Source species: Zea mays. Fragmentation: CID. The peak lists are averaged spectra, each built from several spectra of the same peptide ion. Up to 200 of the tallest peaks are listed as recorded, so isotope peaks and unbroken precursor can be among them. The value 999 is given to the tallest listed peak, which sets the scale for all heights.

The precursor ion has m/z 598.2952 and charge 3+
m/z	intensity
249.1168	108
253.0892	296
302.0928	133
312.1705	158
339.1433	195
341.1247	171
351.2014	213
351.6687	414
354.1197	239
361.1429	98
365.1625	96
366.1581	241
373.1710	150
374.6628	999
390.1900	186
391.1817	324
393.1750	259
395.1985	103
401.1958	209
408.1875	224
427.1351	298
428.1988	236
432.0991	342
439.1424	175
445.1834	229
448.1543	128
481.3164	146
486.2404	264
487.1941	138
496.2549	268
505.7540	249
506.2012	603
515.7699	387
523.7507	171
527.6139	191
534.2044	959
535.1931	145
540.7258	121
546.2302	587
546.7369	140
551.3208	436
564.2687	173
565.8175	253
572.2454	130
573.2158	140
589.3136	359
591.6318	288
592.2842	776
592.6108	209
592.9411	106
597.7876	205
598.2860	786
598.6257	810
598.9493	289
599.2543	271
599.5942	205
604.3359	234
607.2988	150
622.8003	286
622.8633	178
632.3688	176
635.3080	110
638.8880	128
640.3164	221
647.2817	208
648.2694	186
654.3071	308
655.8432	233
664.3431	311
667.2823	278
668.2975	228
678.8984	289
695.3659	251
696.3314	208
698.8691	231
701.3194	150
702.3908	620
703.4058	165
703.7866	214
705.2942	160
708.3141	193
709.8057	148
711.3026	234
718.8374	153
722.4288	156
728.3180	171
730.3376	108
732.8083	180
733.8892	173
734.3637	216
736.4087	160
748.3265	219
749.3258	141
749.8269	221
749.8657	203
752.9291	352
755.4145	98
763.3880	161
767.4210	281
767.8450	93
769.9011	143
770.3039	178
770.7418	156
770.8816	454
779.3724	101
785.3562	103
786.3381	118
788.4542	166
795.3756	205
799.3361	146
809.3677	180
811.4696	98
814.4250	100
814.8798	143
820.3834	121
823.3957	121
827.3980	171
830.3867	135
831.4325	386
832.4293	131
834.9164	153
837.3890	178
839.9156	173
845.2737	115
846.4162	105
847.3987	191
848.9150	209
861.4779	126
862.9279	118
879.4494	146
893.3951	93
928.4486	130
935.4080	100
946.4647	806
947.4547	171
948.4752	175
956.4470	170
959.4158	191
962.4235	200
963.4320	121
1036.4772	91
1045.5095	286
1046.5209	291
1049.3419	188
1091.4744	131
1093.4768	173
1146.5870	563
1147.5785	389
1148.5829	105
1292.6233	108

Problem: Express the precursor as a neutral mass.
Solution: 1791.864 Da, found by subtracting 1.00728 from the m/z and multiplying the difference by 3.

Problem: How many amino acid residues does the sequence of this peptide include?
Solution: A total of 16 residues.

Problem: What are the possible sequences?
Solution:
#1 DHSGHITVDELEEALK (0.99)

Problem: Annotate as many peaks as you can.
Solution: 589.31: y(5); 702.39: y(6); 831.43: y(7); 946.46: y(8); 1045.51: y(9); 1146.59: y(10); 698.87: y(12)^2; 770.88: y(14)^2; 253.09: b(2); 534.20: b(5); 647.28: b(6); 748.33: b(7); 374.66: b(7)^2; 847.40: b(8); 962.42: b(9); 1091.47: b(10); 546.23: b(10)^2; 667.28: b(12)^2; 814.43: y(7)-NH3; 928.45: y(8)-H2O; 718.84: y(13)-NH3^2; 830.39: y(15)-H2O^2; 730.34: b(7)-H2O; 814.88: b(15)-H2O^2; 506.20: a(5); 592.28: p-H2O^3; 592.61: p-NH3^3; 598.29: p^3; 395.20: int(SGHI); 445.18: int(TVDE); 487.19: int(DELE); 546.74: b(10)^2 M+1; 592.94: p-NH3^3 M+1; 598.63: p^3 M+1; 703.41: y(6) M+1; 749.33: b(7) M+1; 832.43: y(7) M+1; 947.45: y(8) M+1; 963.43: b(9) M+1; 1046.52: y(9) M+1; 1147.58: y(10) M+1; 1148.58: y(10) M+2

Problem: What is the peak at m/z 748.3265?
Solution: Identity of m/z 748.3265: b(7) - the first 7 residues (DHSGHIT), charge 1+.

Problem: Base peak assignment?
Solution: m/z 374.6628 is assigned as b(7)^2, that is, the first 7 residues (DHSGHIT), charge 2+.